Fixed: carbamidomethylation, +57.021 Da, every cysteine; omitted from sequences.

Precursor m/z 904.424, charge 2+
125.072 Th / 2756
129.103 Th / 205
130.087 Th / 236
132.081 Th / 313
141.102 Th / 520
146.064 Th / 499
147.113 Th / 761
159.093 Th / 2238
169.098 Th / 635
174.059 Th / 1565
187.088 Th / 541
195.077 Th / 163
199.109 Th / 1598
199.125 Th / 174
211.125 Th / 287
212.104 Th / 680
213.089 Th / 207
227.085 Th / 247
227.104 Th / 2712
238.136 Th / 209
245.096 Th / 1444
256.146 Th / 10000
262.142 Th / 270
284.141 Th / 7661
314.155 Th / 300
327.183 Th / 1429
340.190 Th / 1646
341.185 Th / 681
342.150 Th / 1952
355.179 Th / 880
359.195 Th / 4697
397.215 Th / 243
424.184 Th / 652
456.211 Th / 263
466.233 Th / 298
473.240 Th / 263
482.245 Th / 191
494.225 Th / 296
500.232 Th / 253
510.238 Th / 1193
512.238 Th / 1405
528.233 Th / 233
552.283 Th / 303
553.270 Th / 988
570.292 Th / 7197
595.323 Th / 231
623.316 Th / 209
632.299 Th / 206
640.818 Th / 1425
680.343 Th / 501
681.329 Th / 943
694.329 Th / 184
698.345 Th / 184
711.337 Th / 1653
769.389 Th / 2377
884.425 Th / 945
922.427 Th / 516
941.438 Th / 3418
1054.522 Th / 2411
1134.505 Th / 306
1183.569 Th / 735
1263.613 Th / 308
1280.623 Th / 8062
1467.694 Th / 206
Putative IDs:
- (+42.01)-MAPWPELGDAQPNPDK, probability 99%
PTMs: acetylation on the N-terminus; Elemental formula: C80H118N20O26S; Protein: Sodium-dependent phosphate transport protein 2B (SLC34A2, O95436); Protein's organism: Homo sapiens; Order not shown by the fragments: none
Peaks accounted for: 147.11 -> y1, 262.14 -> y2, 359.20 -> y3, 473.24 -> y4, 570.29 -> y5, 698.35 -> y6, 769.39 -> y7, 884.43 -> y8, 941.44 -> y9, 1054.52 -> y10, 1183.57 -> y11, 1280.62 -> y12, 640.82 -> y12²⁺, 174.06 -> b1, 245.10 -> b2, 342.15 -> b3, 528.23 -> b4, 129.10 -> y1-H2O, 130.09 -> y1-NH3, 341.19 -> y3-H2O, 456.21 -> y4-NH3, 552.28 -> y5-H2O, 553.27 -> y5-NH3, 680.34 -> y6-H2O, 681.33 -> y6-NH3, 632.30 -> y12-NH3²⁺, 227.09 -> b2-H2O, 146.06 -> a1, 314.16 -> a3, 141.10 -> internal AP-CO, 169.10 -> internal AP, 199.11 -> internal PE-CO, 212.10 -> internal PN, 213.09 -> internal PD, 227.10 -> internal PE, 256.15 -> internal PW-CO, 284.14 -> internal PW, 340.19 -> internal PEL, 355.18 -> internal APW, 424.18 -> internal PNPD, 510.24 -> internal PWPE, 512.24 -> internal PELGD, 159.09 -> imm W

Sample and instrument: The analysed material came from Homo sapiens. Proteins were subjected to digestion with trypsin. Precursors were fragmented using HCD.